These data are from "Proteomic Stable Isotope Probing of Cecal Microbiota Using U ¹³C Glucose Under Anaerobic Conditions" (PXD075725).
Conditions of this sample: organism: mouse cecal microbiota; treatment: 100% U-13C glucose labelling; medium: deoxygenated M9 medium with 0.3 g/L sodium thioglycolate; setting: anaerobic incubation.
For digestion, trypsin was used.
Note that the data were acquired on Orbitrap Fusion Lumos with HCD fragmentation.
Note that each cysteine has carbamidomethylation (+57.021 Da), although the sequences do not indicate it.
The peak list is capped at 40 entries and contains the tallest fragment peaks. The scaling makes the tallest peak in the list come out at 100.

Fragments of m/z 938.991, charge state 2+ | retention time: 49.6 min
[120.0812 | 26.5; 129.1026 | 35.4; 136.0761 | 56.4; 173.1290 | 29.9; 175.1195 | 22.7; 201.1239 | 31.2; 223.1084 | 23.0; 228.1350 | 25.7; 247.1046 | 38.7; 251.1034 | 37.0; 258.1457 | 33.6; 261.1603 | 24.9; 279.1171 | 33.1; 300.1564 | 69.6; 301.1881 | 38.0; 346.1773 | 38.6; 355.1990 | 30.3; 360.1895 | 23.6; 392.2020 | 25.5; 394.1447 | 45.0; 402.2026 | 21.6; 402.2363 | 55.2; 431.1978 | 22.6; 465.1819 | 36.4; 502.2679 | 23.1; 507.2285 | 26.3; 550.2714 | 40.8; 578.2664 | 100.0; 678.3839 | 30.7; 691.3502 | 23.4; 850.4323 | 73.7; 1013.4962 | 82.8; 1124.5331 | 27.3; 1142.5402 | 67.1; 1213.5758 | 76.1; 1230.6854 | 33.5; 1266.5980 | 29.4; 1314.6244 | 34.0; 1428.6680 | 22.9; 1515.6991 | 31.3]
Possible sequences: {"GKTDTGSPEAQIALFSVR": "low"}
Observed mass: 1875.967 Da
Matched peaks:
[120.0812 | 26.5 <immonium F>; 129.1026 | 35.4 <unassigned>; 136.0761 | 56.4 <unassigned>; 173.1290 | 29.9 <unassigned>; 175.1195 | 22.7 <y1+>; 201.1239 | 31.2 <unassigned>; 223.1084 | 23.0 <unassigned>; 228.1350 | 25.7 <unassigned>; 247.1046 | 38.7 <unassigned>; 251.1034 | 37.0 <unassigned>; 258.1457 | 33.6 <unassigned>; 261.1603 | 24.9 <unassigned>; 279.1171 | 33.1 <unassigned>; 300.1564 | 69.6 <unassigned>; 301.1881 | 38.0 <unassigned>; 346.1773 | 38.6 <unassigned>; 355.1990 | 30.3 <unassigned>; 360.1895 | 23.6 <unassigned>; 392.2020 | 25.5 <unassigned>; 394.1447 | 45.0 <unassigned>; 402.2026 | 21.6 <b4+>; 402.2363 | 55.2 <unassigned>; 431.1978 | 22.6 <unassigned>; 465.1819 | 36.4 <unassigned>; 502.2679 | 23.1 <unassigned>; 507.2285 | 26.3 <unassigned>; 550.2714 | 40.8 <unassigned>; 578.2664 | 100.0 <unassigned>; 678.3839 | 30.7 <unassigned>; 691.3502 | 23.4 <unassigned>; 850.4323 | 73.7 <unassigned>; 1013.4962 | 82.8 <unassigned>; 1124.5331 | 27.3 <unassigned>; 1142.5402 | 67.1 <unassigned>; 1213.5758 | 76.1 <unassigned>; 1230.6854 | 33.5 <y11+>; 1266.5980 | 29.4 <unassigned>; 1314.6244 | 34.0 <unassigned>; 1428.6680 | 22.9 <unassigned>; 1515.6991 | 31.3 <unassigned>]
Probable second peptide in the scan: YSISNTAEYGDYITGPK/2 at m/z 939.94, with 251.1034 b2+, 301.1881 y3+, 402.2363 y4+, 678.3839 y6+, 850.4323 y8+, 1013.4962 y9+, 1142.5402 y10+, 1213.5758 y11+, 1314.6244 y12+, 1428.6680 y13+, 1515.6991 y14+